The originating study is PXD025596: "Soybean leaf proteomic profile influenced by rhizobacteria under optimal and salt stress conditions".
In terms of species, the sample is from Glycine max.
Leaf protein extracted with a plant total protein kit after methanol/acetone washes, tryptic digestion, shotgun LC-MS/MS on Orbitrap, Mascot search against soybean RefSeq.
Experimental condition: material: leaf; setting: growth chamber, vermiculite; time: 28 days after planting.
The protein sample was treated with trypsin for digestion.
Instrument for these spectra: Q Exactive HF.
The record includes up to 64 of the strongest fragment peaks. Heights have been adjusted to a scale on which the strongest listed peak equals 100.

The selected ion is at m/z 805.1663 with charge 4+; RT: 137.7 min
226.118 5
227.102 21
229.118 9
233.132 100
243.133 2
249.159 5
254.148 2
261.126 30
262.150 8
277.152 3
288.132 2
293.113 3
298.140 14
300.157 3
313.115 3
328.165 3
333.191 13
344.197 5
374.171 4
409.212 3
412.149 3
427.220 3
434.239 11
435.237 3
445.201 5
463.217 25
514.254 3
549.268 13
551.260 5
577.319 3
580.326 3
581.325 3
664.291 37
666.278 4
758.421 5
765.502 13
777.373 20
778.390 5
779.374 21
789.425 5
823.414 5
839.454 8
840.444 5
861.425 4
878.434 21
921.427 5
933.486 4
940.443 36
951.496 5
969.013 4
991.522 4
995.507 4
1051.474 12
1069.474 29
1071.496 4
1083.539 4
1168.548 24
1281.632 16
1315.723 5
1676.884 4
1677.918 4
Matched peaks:
333.191  y2 +WK
434.239  y3 +T
549.268  y4 +D
664.291  y5 +D
777.373  y6 +I
940.443  y7 +Y
1069.474  y8 +E
1168.548  y9 +V
1281.632  y10 +I
261.126  b2 +M(+15.99)I
840.444  b7
1083.539  b9 +NE
969.013  b17^2
1051.474  y8-H2O
995.507  y17-NH3^2
233.132  a2
229.118  internal VE
249.159  internal YI-CO
277.152  internal YI
288.132  internal TW
293.113  internal EY
344.197  internal PVF
427.220  internal PISE
514.254  internal PISES
580.326  internal PVFVH
Sequence: M(+15.99)IPVFVHNEKPISESLVIVEYIDDTWK, probable
Modifications: oxidation on M1
Monoisotopic mass: 3216.6417 Da
Share of listed intensity explained: 62%
Neutral mass: 3216.636 Da